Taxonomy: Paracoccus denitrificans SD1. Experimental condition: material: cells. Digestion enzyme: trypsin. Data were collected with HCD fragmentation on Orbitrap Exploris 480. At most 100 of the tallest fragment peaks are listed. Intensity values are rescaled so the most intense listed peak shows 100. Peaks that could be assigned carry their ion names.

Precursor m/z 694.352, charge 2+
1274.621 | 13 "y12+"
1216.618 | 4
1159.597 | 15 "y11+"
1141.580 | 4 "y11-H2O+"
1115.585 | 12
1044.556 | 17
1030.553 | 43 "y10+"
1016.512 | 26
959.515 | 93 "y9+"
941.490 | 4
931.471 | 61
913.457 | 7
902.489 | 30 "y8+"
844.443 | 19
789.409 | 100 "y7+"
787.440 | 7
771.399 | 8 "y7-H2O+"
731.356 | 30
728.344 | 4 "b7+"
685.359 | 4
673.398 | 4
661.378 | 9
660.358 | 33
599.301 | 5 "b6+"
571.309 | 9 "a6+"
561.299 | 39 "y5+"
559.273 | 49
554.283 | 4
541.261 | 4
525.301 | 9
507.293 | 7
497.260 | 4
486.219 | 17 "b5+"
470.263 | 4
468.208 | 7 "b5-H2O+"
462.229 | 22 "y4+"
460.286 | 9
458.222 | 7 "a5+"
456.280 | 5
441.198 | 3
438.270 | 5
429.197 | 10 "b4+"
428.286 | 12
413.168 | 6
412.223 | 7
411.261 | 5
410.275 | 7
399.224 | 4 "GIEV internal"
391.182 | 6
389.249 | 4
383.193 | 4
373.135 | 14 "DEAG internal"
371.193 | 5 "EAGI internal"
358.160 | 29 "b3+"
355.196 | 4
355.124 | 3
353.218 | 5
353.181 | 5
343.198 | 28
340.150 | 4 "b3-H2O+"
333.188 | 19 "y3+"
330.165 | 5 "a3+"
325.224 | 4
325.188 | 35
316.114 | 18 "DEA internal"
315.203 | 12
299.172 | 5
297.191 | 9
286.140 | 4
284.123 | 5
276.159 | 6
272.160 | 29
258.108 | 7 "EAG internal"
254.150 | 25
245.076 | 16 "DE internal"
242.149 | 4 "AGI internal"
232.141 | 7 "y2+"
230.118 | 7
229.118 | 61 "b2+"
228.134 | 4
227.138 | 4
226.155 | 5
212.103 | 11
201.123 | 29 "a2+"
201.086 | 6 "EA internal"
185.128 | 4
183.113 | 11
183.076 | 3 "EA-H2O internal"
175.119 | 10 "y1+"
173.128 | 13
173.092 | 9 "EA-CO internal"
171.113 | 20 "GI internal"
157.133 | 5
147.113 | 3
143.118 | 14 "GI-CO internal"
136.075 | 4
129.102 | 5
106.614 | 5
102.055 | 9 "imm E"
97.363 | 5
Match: LDEAGIEVVETGR
How sure: highly likely
Backbone bonds with an ion: 12 of 12
From protein: UDP-N-acetylglucosamine 1-carboxyvinyltransferase (murA, A1B3F9)
Protein positions: 270-282
Neutral mass: 1386.689 Da
Residues whose order the peaks leave open: none
Probable second peptide in the scan: VTAALRDGELWR [z=2] - 272.160 is b3+, 343.198 is b4+, 456.280 is b5+, 931.471 is y7+, 1044.556 is y8+